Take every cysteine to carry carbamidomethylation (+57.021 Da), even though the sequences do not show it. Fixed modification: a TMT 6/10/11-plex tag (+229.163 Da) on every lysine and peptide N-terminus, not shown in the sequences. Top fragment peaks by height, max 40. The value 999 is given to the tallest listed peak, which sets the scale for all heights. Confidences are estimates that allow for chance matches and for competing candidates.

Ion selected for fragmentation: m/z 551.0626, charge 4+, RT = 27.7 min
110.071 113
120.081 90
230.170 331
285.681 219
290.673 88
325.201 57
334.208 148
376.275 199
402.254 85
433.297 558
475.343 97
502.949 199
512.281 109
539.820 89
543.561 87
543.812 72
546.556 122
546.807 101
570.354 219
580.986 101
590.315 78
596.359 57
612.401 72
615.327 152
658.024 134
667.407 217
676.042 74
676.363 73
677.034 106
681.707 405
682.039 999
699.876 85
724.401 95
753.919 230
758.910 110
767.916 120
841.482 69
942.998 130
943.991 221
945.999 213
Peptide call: no confident match
Neutral mass: 2200.221 Da

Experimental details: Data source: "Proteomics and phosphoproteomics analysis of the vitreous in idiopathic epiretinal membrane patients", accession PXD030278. The sample was sourced from Homo sapiens. Conditions of this sample: material: vitreous humor. Proteolysis: trypsin. The fragmentation method was HCD, and the measurements were made on Orbitrap Exploris 480.